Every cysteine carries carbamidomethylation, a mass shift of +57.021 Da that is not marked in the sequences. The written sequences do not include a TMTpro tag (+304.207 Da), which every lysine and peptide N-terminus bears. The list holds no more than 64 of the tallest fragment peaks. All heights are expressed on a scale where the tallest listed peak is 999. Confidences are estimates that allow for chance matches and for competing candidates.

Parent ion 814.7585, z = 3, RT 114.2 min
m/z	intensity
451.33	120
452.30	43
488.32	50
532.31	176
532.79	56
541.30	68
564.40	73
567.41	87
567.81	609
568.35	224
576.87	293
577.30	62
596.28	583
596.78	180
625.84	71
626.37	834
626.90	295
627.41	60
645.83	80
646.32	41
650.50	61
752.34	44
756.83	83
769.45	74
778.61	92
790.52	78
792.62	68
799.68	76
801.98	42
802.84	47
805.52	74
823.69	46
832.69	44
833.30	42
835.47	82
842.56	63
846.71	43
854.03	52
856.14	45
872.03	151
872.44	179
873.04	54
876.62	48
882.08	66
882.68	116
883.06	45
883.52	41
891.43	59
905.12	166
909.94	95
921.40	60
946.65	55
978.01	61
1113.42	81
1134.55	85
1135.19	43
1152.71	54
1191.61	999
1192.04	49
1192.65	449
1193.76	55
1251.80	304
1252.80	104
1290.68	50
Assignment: VFVGATDSAVPCAMMLELAR, probability 0.90
Formula: C100[13C]7H177N25[15N]2O31S3
Theoretical neutral mass: 2441.2441 Da
Share of listed intensity explained: 44%
Backbone bonds with an ion: 8 of 19
Observed mass: 2441.254 Da
Residues whose order the peaks leave open: V1-F2, G4-A5, T6-A9, P11-A13, M15-L16, E17-R20
Ions assigned: 1191.61 [y10], 626.37 [b10(2+)], 596.28 [y10(2+)], 1251.80 [b10], 576.87 [b9(2+)], 1252.80 [b10+i], 778.61 [b5], 1134.55 [b19(2+) or b9-H2O], 645.83 [y11(2+)], 790.52 [b13(2+)], 650.50 [b3], 946.65 [y18(2+)], 1152.71 [b9], 1290.68 [y11], 488.32 [y4], 856.14 [b14(2+)]

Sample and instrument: Sample source (organism): Macaca mulatta. The sample: run type: fraction series; material: seminal fluid; mixed conditions: pre-THC, moderate THC, heavy THC and post-discontinuation samples plus pooled reference. Peptides were generated by digestion with trypsin. Acquisition instrument: Orbitrap Fusion. Fragment m/z values are accurate only to about 0.5.